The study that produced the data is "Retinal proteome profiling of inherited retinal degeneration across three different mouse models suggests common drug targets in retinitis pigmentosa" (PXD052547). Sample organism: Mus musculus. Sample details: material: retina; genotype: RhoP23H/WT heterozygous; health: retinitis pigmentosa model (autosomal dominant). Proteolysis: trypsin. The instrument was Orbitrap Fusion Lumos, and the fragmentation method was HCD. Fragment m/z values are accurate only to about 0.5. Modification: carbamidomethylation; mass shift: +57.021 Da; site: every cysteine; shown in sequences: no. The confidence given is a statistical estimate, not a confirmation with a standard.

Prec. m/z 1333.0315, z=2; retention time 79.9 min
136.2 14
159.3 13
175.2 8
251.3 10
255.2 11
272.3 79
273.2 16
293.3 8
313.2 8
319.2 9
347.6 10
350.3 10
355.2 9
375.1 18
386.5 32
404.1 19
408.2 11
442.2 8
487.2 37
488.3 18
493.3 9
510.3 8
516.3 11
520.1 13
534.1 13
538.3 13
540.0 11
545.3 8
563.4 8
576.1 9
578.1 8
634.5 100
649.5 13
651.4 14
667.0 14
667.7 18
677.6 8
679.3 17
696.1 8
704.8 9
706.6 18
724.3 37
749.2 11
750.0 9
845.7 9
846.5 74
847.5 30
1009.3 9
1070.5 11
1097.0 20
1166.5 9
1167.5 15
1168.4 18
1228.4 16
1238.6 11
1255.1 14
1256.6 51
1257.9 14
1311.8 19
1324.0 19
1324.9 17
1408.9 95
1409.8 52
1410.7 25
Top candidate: DGSDYEGWCWPGSASYPDFTNPR with an M+1 precursor
Assignment confidence: 0.75
Other possibilities: nothing close
Annotation: 175.2 [y1+], 272.3 [y2+], 386.5 [y3+], 487.2 [y4+], 634.5 [y5+], 846.5 [y7+], 1167.5 [y10+], 1311.8 [y12+], 1408.9 [y13+], 375.1 [b4+], 538.3 [b5+], 724.3 [b7+], 1070.5 [b9+], 1256.6 [b10+], 696.1 [y13-H2O++], 649.5 [b6-H2O+], 706.6 [b7-H2O+], 1238.6 [b10-H2O+], 510.3 [a5+], 1324.0 [precursor-H2O++], 136.2 [imm Y], 159.3 [imm W], 847.5 [y7+ M+1], 1409.8 [y13+ M+1]